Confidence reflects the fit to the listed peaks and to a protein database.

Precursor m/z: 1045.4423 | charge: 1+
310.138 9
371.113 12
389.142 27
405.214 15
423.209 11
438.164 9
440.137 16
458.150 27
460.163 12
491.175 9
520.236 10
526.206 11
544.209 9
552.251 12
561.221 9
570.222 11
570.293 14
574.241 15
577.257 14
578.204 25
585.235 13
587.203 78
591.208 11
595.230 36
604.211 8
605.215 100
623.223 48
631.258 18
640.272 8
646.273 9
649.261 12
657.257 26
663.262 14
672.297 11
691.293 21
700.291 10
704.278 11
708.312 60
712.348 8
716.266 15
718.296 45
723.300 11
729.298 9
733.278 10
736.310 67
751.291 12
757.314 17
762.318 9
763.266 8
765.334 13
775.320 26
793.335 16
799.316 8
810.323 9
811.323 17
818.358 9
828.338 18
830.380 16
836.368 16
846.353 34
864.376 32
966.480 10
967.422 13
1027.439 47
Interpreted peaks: y3 at 310.138 | y4 at 423.209 | y5 at 570.293 | b4 at 389.142 | b6 at 623.223 | b7 at 736.310 | b8 at 793.335 | b9 at 864.376 | y4-H2O at 405.214 | b5-H2O at 458.150 | b6-H2O at 605.215 | b7-H2O at 718.296 | b8-H2O at 775.320 | b9-H2O at 846.353 | a6 at 595.230 | a7 at 708.312 | a8 at 765.334 | a9 at 836.368 | parent-H2O at 1027.439
Peptide call: SEDGSFIGAY
Assignment confidence: 0.99
PTMs: none; Formula: C46H64N10O18; Theoretical neutral mass: 1044.4400 Da; Precursor mass error: -4.8 ppm; Share of listed intensity explained: 51%; Source protein: Neural cell adhesion molecule L1-like protein (CHL1, O00533); Organism: Homo sapiens; Measured neutral mass: 1044.435 Da

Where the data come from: The origin of the sample is Homo sapiens. Recorded for this sample: material: pleural effusion cells; clinical group: epithelioid malignant pleural mesothelioma; extract: HLA class I peptides (W6/32 immunoprecipitation). Keep in mind that nobody digested this sample with a protease before measuring it. Note that the instrument was Bruker Daltonics timsTOF series.